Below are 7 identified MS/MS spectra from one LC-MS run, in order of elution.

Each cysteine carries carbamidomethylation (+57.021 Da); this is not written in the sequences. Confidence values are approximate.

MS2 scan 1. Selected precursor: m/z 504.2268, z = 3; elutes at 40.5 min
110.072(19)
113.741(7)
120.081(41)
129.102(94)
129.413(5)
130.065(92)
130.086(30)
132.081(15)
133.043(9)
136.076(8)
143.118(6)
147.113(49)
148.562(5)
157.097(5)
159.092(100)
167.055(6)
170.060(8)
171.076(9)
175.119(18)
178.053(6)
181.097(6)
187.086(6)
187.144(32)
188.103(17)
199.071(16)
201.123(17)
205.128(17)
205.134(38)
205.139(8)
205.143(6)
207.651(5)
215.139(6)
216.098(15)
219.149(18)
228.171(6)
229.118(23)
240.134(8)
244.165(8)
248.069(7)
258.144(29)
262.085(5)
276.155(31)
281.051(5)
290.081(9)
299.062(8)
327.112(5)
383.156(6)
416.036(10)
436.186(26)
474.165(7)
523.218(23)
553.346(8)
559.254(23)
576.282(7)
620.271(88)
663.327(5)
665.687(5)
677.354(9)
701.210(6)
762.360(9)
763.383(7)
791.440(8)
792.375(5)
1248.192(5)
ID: KMTTNWEPSCEK
Chance of being right: 99%
Calculated monoisotopic mass: 1509.6592 Da; Matched intensity: 47%; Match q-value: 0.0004; Observed mass: 1509.659 Da
Matched peaks: y(1)-H2O 129.102 | y(1)-NH3 130.086 | imm. C(cam) 133.043 | y(1) 147.113 | imm. W 159.092 | b(3)^2 181.097 | y(2)-H2O 258.144 | y(2) 276.155 | y(3) 436.186 | internal EPSC 474.165 | y(4) 523.218 | b(5)-NH3 559.254 | b(5) 576.282 | y(5) 620.271 | b(6) 762.360

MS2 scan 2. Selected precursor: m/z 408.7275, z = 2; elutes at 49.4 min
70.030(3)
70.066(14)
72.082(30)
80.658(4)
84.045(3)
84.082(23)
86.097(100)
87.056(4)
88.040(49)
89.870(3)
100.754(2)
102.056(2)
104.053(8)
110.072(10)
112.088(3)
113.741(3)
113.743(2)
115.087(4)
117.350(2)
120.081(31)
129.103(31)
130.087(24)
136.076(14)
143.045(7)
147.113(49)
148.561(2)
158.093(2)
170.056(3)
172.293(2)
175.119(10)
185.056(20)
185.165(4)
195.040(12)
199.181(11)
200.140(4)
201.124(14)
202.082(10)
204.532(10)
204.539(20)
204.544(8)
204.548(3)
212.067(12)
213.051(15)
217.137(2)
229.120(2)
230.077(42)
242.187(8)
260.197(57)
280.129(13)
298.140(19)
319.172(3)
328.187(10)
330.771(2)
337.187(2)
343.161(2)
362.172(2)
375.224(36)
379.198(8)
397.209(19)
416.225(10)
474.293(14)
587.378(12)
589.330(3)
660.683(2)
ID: DNLVDLK
Chance of being right: 95%
Calculated monoisotopic mass: 815.4389 Da; Matched intensity: 64%; Observed mass: 815.440 Da
Matched peaks: imm. V 72.082 | imm. K-NH3 84.082 | imm. L/I 86.097 | imm. N 87.056 | a(1) 88.040 | y(1)-H2O 129.103 | y(1)-NH3 130.087 | y(1) 147.113 | internal DL-CO 201.124 | a(2) 202.082 | b(2)-H2O 212.067 | b(2)-NH3 213.051 | internal DL 229.120 | b(2) 230.077 | y(2)-H2O 242.187 | y(2) 260.197 | internal LVD 328.187 | b(3) 343.161 | y(3) 375.224 | y(4) 474.293 | y(5) 587.378

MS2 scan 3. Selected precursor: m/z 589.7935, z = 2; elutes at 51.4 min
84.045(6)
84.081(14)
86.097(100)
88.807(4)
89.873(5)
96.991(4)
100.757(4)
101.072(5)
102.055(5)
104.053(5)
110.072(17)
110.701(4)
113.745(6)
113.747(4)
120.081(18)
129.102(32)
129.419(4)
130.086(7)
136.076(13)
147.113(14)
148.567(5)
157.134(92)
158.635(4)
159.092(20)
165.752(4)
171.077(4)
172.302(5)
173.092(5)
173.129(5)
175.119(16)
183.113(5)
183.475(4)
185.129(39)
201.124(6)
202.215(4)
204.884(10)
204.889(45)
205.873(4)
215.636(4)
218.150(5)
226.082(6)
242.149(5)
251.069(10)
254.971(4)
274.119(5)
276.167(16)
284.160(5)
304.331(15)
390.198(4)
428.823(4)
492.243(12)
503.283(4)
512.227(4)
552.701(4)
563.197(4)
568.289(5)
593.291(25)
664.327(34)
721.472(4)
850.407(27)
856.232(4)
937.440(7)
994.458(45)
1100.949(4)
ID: ALGSWATSETR
Chance of being right: 99%
Calculated monoisotopic mass: 1177.5728 Da; Matched intensity: 57%; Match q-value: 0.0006; Observed mass: 1177.572 Da
Matched peaks: imm. E-H2O 84.045 | imm. L/I 86.097 | imm. E 102.055 | a(2) 157.134 | imm. W 159.092 | internal AT 173.092 | y(1) 175.119 | b(2) 185.129 | b(3) 242.149 | internal SW 274.119 | y(2) 276.167 | y(4) 492.243 | b(6)-H2O 568.289 | y(5) 593.291 | y(6) 664.327 | y(7) 850.407 | y(8) 937.440 | y(9) 994.458

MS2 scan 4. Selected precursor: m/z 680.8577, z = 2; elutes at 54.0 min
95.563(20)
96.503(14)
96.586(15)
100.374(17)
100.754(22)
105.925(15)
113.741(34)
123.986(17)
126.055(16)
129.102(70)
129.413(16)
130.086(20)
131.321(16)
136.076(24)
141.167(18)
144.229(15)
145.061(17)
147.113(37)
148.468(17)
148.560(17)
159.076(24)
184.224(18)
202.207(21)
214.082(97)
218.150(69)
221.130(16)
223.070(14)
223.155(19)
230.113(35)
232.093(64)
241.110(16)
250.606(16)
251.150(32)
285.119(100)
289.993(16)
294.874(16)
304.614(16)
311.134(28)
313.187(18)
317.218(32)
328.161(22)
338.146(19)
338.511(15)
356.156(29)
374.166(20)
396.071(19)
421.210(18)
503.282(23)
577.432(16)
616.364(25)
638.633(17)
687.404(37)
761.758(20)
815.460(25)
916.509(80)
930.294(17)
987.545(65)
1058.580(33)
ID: SGSAAATQAIADVAK
Chance of being right: 99%
Calculated monoisotopic mass: 1359.6994 Da; Matched intensity: 57%; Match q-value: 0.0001; Observed mass: 1359.701 Da
Matched peaks: y(1)-H2O 129.102 | y(1)-NH3 130.086 | b(2) 145.061 | y(1) 147.113 | internal SA 159.076 | b(3)-H2O 214.082 | y(2) 218.150 | internal TQ 230.113 | b(3) 232.093 | b(4)-H2O 285.119 | internal QAI 313.187 | y(3) 317.218 | b(5)-H2O 356.156 | b(5) 374.166 | y(5) 503.282 | y(6) 616.364 | y(7) 687.404 | y(8) 815.460 | y(9) 916.509 | y(10) 987.545 | y(11) 1058.580

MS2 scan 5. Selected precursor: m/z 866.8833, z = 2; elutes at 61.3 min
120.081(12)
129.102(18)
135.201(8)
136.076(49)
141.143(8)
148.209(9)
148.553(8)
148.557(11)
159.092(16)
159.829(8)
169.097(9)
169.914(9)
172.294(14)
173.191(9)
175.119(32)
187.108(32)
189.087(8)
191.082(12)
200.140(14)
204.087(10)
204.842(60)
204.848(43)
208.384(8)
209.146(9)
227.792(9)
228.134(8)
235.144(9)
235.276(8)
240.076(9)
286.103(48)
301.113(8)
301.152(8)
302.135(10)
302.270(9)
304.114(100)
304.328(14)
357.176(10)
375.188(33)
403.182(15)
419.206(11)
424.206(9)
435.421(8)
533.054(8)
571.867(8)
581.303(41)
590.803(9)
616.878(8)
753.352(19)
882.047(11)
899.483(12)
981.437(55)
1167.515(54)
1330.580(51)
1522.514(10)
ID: TSDVYWNNGDGTFTR
Chance of being right: 99%
Calculated monoisotopic mass: 1731.7489 Da; Matched intensity: 53%; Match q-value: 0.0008; Observed mass: 1731.752 Da
Matched peaks: imm. F 120.081 | imm. Y 136.076 | imm. W 159.092 | y(1) 175.119 | b(2) 189.087 | b(3)-H2O 286.103 | internal SDV 302.135 | b(3) 304.114 | a(4) 375.188 | b(4) 403.182 | y(5) 581.303 | y(7) 753.352 | y(9) 981.437 | y(10) 1167.515 | y(11) 1330.580

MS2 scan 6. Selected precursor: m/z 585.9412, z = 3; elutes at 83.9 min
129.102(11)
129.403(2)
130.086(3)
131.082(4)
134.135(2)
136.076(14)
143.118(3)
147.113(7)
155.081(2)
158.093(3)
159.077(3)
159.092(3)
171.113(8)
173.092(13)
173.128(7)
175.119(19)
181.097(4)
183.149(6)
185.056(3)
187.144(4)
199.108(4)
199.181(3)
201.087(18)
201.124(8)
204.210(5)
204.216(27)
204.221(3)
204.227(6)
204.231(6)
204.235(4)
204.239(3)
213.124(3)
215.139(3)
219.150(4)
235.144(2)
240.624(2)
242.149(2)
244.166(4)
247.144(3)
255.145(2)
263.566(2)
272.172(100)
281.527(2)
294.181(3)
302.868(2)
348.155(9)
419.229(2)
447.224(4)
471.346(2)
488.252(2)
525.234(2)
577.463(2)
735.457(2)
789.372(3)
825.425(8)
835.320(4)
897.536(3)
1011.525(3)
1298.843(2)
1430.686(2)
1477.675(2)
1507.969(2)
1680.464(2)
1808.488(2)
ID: AEFVYDIESSLDDPR
Chance of being right: 90%
Calculated monoisotopic mass: 1754.7999 Da; Matched intensity: 52%; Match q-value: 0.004; Observed mass: 1754.802 Da
Matched peaks: imm. Y 136.076 | y(1)-NH3 158.093 | a(2) 173.092 | internal SL-CO 173.128 | y(1) 175.119 | b(2) 201.087 | internal SL 201.124 | internal FV-CO 219.150 | internal FV 247.144 | y(2)-NH3 255.145 | y(2) 272.172 | b(3) 348.155 | a(4) 419.229 | b(4) 447.224 | internal FVYD 525.234 | y(7) 789.372

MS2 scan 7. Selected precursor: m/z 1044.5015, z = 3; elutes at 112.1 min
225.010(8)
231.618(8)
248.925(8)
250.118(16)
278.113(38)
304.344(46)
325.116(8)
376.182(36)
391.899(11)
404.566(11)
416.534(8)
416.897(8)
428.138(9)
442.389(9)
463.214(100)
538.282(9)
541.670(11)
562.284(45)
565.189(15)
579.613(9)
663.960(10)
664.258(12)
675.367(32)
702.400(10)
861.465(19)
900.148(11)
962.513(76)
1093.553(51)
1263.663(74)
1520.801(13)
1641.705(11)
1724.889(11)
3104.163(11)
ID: NYDGDVQSDTLAQGFGSLGLMTSVLVSGDGK
Chance of being right: 90%
Calculated monoisotopic mass: 3130.4765 Da; Matched intensity: 73%; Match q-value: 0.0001; Observed mass: 3130.483 Da
Matched peaks: a(2) 250.118 | b(2) 278.113 | y(4) 376.182 | y(5) 463.214 | y(11)-H2O^2 538.282 | y(6) 562.284 | b(5) 565.189 | b(6) 664.258 | y(7) 675.367 | y(9) 861.465 | y(10) 962.513 | y(11) 1093.553 | y(13) 1263.663 | y(16) 1520.801 | y(18) 1724.889

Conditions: The proteins underwent trypsin digestion. Instrument used: Q Exactive.